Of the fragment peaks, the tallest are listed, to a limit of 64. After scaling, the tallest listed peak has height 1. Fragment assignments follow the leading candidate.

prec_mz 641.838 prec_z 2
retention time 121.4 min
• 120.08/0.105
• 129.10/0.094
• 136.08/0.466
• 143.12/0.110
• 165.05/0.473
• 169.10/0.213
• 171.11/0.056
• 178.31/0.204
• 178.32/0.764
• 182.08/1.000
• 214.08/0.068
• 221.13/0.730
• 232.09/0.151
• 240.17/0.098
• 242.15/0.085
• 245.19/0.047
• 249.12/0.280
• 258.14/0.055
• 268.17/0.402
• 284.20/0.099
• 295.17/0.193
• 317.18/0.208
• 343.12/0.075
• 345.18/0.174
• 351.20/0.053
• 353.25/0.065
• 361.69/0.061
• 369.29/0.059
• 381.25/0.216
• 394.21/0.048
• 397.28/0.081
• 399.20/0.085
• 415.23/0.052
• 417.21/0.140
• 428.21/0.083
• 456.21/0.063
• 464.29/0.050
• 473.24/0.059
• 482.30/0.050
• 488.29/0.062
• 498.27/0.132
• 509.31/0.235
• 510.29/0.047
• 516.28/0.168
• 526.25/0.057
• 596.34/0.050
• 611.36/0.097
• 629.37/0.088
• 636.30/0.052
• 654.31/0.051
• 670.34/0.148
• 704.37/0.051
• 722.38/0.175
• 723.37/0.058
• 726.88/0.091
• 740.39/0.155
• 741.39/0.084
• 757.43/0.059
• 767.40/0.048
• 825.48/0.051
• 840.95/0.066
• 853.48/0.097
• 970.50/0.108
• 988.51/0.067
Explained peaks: y1 +Y 182.08, y2 +L 295.17, y5 +SSG 526.25, y6 +Q 654.31, y7 +L 767.40, b2 +TF 249.12, b4 +PA 417.21, b5 +V 516.28, b6 +L 629.37, b7 +Q 757.43, b10 +SSG 988.51, y6-H2O 636.30, b4-H2O 399.20, b5-H2O 498.27, b6-H2O 611.36, b7-NH3 740.39, b10-H2O 970.50, a2 221.13, a5 488.29, internal AV-CO 143.12, internal PA 169.10, internal AV 171.11, internal SSG-H2O 214.08, internal SSG 232.09, internal LQ 242.15, internal SGL 258.14, internal PAV 268.17, internal AVL 284.20, internal SSGL 345.18, internal PAVL 381.25, internal FPAV 415.23, internal PAVLQ 509.31, internal PAVLQS 596.34, imm F 120.08, imm Y 136.08
Leading candidate: TFPAVLQSSGLY
How sure: near certain, 99%
Mods: none
Chemical formula: C60H91N13O18
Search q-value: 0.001
Order taken from the database: T1-F2, P3-A4, S8-G10

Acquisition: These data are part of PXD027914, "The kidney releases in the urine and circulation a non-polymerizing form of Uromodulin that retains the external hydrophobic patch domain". Species: Homo sapiens. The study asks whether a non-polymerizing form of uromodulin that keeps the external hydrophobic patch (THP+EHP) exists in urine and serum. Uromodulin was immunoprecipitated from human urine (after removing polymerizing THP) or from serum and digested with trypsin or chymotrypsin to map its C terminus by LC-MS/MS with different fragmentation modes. The sample: method: Orbitrap Fusion Lumos, chymotrypsin digest, EThcD. Digestion was done with chymotrypsin. MS/MS fragmentation: HCD.